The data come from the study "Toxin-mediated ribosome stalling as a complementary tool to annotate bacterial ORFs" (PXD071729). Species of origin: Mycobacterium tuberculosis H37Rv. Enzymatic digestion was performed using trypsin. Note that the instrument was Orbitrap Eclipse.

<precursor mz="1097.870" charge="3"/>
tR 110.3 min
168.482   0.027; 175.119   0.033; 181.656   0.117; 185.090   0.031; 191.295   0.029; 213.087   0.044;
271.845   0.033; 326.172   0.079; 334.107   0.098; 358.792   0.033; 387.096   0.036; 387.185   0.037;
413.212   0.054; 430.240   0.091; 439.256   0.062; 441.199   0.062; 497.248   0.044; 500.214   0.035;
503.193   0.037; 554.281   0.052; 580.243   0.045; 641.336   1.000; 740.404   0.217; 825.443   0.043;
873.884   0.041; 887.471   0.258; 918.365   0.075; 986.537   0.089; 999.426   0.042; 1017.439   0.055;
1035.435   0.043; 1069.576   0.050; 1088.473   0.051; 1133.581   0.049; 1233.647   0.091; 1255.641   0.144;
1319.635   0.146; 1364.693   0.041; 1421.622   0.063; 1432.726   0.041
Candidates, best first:
* QDC(cam)VTGSSTVASLDPDLLIGEM(ox)VFVPNPSAR (probable, 90%)
Molecular formula: C140H227N37O50S2
Protein match: Carotenoid cleavage oxygenase (Rv0654, P9WPR5)
Position in protein: 418-448
Taxon: Mycobacterium tuberculosis
Stretches of unproven order: Q1-V4, T5-V10, A11-D14, P15-L18, G20-E21, P26-N27, P28-A30
Assignments: 175.12 y(1), 185.09 int PS, 213.09 int DP, 326.17 int LDP, 334.11 int GEM(ox), 387.10 b(3)-NH3, 387.19 int ASLD, 413.21 y(4)-NH3, 430.24 y(4), 439.26 int PDLL, 441.20 int LDPD, 503.19 b(4), 641.34 y(6), 740.40 y(7), 887.47 y(8), 918.37 b(9)-H2O, 986.54 y(9), 1017.44 b(10)-H2O, 1035.44 b(10), 1069.58 y(10)-CH4SO, 1088.47 b(11)-H2O, 1133.58 y(10), 1255.64 y(12)-CH4SO, 1319.64 y(12), 1421.62 b(14), 1432.73 y(13)